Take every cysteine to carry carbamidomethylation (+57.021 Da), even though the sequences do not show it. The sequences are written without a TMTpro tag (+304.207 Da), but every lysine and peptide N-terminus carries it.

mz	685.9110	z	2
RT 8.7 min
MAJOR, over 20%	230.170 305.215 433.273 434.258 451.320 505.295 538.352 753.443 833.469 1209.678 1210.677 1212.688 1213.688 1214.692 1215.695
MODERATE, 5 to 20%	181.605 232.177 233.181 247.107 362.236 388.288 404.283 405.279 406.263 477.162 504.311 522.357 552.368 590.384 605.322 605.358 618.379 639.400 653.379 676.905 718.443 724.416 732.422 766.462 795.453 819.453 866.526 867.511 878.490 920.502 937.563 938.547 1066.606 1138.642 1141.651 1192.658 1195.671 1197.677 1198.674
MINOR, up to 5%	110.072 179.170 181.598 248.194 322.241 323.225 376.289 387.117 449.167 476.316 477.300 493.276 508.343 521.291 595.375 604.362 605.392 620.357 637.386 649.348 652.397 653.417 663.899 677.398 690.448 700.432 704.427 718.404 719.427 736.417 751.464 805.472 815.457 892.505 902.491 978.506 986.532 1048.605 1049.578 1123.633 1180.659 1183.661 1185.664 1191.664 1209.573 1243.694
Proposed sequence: EAINTSK (very high)
Theoretical neutral mass: 1369.8062 Da; Precursor mass error: +0.9 ppm; Source protein: Synaptosomal-associated protein 29 (Snap29, Q9ERB0); Protein positions: 148-154; Organism: Mus musculus; Observed mass: 1369.807 Da
Assignments: 305.215 (whole tag), 406.263 (a1), 434.258 (b1), 451.320 (y1), 477.300 (a2), 505.295 (b2), 538.352 (y2), 590.384 (a3), 618.379 (b3), 639.400 (y3), 676.905 (precursor-H2O^2), 677.398 (precursor-NH3^2), 704.427 (a4), 732.422 (b4), 736.417 (y4-NH3), 753.443 (y4), 805.472 (a5), 815.457 (b5-H2O), 833.469 (b5), 866.526 (y5), 892.505 (a6), 902.491 (b6-H2O), 920.502 (b6), 937.563 (y6)

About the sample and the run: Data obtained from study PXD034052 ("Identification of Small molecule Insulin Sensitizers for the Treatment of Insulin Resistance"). The biological material was derived from Mus musculus. Recorded for this sample: multiplex: pooled TMTpro-16plex channels of mixed experimental conditions. Enzymatic digestion was performed using trypsin. The measurements used Orbitrap Eclipse as the mass spectrometer and HCD for fragmentation.